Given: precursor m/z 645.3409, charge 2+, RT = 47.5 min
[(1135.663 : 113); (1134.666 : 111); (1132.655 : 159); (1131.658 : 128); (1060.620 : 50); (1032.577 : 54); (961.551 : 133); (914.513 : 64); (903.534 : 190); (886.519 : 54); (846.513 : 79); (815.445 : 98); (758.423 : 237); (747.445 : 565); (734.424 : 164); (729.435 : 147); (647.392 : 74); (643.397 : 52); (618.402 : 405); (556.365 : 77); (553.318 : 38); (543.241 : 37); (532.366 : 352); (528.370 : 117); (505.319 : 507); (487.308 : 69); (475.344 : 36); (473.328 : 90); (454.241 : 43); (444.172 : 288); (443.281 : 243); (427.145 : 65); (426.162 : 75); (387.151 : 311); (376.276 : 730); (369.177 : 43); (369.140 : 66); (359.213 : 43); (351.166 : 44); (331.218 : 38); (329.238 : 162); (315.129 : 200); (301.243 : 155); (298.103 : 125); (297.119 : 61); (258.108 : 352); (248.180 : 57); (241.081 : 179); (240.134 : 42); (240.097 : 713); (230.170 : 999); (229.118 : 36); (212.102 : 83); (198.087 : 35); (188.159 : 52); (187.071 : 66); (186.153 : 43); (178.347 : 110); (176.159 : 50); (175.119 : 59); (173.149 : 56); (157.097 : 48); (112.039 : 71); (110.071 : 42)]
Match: (+42.01)-SQEGVELEK(+229.16) (confident, 99%)
Modified residues: acetylation on the N-terminus and a TMT 6/10/11-plex tag on K9 | Theoretical neutral mass: 1288.6714 Da | Precursor mass error: -3.2 ppm | Matched intensity: 63% | Species: Homo sapiens | Precursor neutral mass: 1288.667 Da | Residues whose order the peaks leave open: S1-Q2
Fragment assignments: {"157.097": "internal GV", "187.071": "internal EG", "229.118": "internal VE", "230.170": "tag ion", "240.097": "b2-H2O", "241.081": "b2-NH3", "258.108": "b2", "297.119": "internal QEG-H2O", "315.129": "internal QEG", "369.140": "b3-H2O", "376.276": "y1", "387.151": "b3", "426.162": "b4-H2O", "427.145": "b4-NH3", "444.172": "b4", "487.308": "y2-H2O", "505.319": "y2", "543.241": "b5", "618.402": "y3", "729.435": "y4-H2O", "747.445": "y4", "846.513": "y5", "903.534": "y6", "1032.577": "y7"}

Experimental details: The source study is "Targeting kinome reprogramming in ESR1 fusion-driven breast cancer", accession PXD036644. Organisms in this study: Homo sapiens and Mus musculus. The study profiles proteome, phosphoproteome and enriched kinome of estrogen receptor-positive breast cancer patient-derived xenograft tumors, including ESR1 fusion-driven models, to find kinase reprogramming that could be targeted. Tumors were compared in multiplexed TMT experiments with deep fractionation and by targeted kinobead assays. Conditions of this sample: material: patient-derived xenograft tumor; clinical group: ER-positive breast cancer; fraction: 04. Enzyme used for proteolysis: trypsin. Tandem mass spectra were obtained on LTQ Orbitrap by means of HCD fragmentation.